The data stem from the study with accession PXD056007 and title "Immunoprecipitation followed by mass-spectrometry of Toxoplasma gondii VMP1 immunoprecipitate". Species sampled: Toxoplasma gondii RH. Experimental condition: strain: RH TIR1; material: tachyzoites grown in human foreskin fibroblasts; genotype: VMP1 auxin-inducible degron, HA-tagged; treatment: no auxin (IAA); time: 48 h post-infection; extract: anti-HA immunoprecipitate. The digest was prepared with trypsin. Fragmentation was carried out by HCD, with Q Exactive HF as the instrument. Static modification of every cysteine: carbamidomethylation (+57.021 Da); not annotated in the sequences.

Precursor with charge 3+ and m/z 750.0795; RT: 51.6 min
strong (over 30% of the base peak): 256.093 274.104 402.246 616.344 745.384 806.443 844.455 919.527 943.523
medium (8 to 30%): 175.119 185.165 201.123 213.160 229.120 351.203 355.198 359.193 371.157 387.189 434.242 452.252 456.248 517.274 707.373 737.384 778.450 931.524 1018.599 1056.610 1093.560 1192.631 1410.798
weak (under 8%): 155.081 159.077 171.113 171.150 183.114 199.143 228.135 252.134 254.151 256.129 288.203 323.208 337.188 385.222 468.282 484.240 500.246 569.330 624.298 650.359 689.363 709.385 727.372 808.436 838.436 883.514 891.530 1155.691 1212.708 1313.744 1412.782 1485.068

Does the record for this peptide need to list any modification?
Negative.

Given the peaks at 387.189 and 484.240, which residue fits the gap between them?
The distance between the peaks is 97.051, which fits the residue mass of proline (P), 97.053.

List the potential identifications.
ASDLPPGVTPTGVLVVEVDNLR (prob. 0.99)

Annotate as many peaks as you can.
844.455 (y7) | 745.384 (y6) | 274.104 (b3) | 943.523 (y8) | 616.344 (y5) | 402.246 (y3) | 256.093 (b3-H2O) | 931.524 (y18(2+)) | 452.252 (int(PPGVT)) | 1056.610 (y9) | 175.119 (y1) | 517.274 (y4) | 359.193 (a4) | 1410.798 (y13) | 351.203 (int(PPGV)) | 201.123 (int(VT)) | 1192.631 (b13) | 229.120 (int(DL)) | 737.384 (b8) | 1093.560 (b12) | 456.248 (a5) | 185.165 (int(VL-CO)) | 213.160 (int(VL)) | 355.198 (int(PGVT)) | 387.189 (b4) | 256.129 (int(PTG)) | 171.150 (int(VV-CO)) | 155.081 (int(PG)) | 838.436 (b9) | 228.135 (int(NL)) | 1212.708 (y11) | 569.330 (y10-H2O(2+)) | 183.114 (int(VT-H2O)) | 252.134 (int(PPG)) | 254.151 (int(PGV)) | 709.385 (a8) | 727.372 (y6-H2O) | 159.077 (b2) | 484.240 (b5) | 288.203 (y2) | 500.246 (y4-NH3) | 468.282 (int(PTGVL)) | 385.222 (y3-NH3) | 1313.744 (y12) | 199.143 (int(VV))

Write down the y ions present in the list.
y1, y2, y3, y4, y5, y6, y7, y8, y9, y11, y12, y13 and y18.

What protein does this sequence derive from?
Trypsin domain-containing protein (TGVEG_262920, V4YUS0), residues 393 to 414; it is shared, with other genes numbering 1.

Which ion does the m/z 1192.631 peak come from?
The peak at m/z 1192.631 comes from b13, that is, the first 13 residues (ASDLPPGVTPTGV), charge 1+.

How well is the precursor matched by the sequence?
Calculated m/z: 750.0776; error: +2.5 ppm.